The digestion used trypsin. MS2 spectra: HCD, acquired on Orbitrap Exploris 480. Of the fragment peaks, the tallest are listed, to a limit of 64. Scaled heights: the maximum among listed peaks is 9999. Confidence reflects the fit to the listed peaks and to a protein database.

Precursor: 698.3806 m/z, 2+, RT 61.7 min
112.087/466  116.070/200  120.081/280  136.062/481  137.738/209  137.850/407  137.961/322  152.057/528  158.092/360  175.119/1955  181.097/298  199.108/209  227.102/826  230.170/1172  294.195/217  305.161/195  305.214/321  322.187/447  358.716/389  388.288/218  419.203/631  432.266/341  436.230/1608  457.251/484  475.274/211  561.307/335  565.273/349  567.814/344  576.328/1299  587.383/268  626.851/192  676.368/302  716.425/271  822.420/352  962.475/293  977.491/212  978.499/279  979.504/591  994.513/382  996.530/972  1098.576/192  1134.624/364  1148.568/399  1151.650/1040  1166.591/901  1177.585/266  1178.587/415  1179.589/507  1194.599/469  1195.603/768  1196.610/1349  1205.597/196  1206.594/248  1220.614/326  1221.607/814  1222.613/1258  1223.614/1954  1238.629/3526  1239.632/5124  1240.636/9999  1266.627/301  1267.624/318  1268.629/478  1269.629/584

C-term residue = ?
R (arginine).

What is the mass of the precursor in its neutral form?
The value is 1394.747 Da, the product of (m/z − 1.00728) and 2.

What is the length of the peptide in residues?
9 residues long.

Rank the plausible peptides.
[Acetyl]-TTPGK[TMTpro]ENFR (confidence 99%)

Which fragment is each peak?
112.087 → immonium R-NH3
116.070 → a1
120.081 → immonium F
158.092 → y1-NH3
175.119 → y1
227.102 → b2-H2O
305.161 → y2-NH3
305.214 → cleaved tag
322.187 → y2
419.203 → y3-NH3
436.230 → y3
565.273 → y4
567.814 → y7-NH3++
576.328 → y7++
626.851 → y8++
1134.624 → y7-NH3
1151.650 → y7

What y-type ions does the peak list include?
y1, y2, y3, y4, y7 and y8.

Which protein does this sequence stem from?
Importin subunit alpha-5 (KPNA1, P52294), residues 2 to 10.